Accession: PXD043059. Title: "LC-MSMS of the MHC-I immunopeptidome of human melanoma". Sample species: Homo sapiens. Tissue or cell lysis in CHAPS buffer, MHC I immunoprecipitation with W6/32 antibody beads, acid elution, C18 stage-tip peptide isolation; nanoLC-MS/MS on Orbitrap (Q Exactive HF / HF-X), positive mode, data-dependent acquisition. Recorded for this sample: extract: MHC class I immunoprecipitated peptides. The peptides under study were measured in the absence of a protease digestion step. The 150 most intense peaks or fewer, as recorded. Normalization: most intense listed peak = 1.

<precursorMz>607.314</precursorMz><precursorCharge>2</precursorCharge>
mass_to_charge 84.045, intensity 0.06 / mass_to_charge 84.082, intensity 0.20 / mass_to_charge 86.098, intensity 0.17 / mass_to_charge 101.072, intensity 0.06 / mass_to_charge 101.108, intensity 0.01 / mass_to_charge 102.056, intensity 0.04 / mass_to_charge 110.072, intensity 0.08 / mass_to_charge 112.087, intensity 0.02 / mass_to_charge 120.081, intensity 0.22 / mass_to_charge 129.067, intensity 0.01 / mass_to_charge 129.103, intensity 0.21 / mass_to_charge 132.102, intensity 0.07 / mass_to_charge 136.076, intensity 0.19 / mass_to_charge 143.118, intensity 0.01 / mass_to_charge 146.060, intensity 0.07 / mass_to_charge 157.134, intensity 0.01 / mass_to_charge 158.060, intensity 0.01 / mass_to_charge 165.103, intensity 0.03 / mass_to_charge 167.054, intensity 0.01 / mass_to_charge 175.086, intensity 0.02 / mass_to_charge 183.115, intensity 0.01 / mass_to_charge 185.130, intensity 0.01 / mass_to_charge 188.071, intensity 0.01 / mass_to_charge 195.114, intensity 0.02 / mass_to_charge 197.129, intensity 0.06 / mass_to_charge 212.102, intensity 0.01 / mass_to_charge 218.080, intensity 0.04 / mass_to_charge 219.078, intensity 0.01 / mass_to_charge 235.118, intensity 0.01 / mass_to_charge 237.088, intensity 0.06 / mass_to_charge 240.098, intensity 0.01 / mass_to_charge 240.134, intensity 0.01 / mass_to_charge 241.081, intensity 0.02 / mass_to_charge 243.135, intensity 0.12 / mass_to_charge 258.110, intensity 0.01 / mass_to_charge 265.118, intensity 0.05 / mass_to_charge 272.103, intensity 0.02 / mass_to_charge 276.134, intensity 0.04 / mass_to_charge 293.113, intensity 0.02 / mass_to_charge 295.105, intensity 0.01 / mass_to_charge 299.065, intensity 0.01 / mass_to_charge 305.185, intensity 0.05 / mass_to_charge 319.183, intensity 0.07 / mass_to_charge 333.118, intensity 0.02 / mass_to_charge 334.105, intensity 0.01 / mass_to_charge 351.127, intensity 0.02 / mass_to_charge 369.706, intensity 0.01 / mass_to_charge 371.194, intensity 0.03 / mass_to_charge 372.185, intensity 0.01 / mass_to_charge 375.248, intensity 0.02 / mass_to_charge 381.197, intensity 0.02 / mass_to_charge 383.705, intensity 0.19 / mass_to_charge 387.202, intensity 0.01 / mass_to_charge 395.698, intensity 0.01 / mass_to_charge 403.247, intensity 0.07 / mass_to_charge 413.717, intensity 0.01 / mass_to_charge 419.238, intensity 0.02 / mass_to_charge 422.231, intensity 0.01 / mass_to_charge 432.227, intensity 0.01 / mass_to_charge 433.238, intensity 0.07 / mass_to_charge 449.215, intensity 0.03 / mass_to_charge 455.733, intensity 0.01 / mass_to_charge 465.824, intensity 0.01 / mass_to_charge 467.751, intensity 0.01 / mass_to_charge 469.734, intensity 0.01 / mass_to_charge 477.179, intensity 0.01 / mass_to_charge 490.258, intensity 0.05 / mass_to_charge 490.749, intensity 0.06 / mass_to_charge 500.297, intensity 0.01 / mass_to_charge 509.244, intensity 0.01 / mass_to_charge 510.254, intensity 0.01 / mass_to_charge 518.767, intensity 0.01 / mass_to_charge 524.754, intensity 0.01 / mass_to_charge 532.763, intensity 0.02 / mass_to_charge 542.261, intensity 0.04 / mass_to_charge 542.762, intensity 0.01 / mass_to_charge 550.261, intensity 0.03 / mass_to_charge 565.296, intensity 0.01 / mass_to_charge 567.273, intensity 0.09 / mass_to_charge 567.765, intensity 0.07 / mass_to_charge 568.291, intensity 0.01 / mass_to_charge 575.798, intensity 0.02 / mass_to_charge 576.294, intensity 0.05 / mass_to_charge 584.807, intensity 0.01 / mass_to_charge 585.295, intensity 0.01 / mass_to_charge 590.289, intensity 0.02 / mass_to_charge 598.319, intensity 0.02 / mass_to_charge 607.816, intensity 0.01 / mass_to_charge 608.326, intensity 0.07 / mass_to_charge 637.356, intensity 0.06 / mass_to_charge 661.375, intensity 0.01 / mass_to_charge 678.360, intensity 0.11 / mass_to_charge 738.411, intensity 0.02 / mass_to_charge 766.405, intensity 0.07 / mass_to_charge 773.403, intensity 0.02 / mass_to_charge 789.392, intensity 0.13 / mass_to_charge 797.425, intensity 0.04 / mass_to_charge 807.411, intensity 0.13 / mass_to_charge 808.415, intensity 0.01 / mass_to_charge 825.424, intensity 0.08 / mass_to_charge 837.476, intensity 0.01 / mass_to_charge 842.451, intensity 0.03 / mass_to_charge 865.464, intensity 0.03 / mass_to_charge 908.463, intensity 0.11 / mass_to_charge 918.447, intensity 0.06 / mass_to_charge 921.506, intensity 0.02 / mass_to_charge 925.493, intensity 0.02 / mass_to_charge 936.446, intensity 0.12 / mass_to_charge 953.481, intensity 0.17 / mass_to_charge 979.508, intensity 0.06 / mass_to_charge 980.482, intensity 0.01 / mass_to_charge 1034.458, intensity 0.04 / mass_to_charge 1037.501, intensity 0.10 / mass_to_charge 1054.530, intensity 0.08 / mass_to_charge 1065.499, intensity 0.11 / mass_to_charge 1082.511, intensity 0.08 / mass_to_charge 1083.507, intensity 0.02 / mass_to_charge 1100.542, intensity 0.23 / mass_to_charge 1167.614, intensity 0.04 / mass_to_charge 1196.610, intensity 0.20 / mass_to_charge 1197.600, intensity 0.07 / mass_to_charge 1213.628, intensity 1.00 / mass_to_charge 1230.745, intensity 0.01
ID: YERTKFQEI
Confidence in the match: high
Modifications: none; Explained intensity: 34%; Cleavages seen: 7 of 8; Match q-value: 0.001; From protein: T-complex protein 11-like protein 2 (TCP11L2, Q8N4U5); Species: Homo sapiens; Observed mass: 1212.613 Da
Marked peaks: 132.102 is y1; 921.506 is y7; 293.113 is b2; 449.215 is b3; 550.261 is b4; 678.360 is b5; 825.424 is b6; 953.481 is b7; 1082.511 is b8; 243.135 is y2-H2O; 371.194 is y3-H2O; 807.411 is b6-H2O; 936.446 is b7-NH3; 1065.499 is b8-NH3; 532.763 is b8-H2O^2; 265.118 is a2; 797.425 is a6; 925.493 is a7; 1054.530 is a8; 84.045 is Imm-E-H2O; 84.082 is Imm-K-NH3; 86.098 is Imm-L/I; 101.072 is Imm-Q; 101.108 is Imm-K; 102.056 is Imm-E; 112.087 is Imm-R-NH3; 120.081 is Imm-F; 136.076 is Imm-Y; 808.415 is b6-H2O 13C; 1083.507 is b8 13C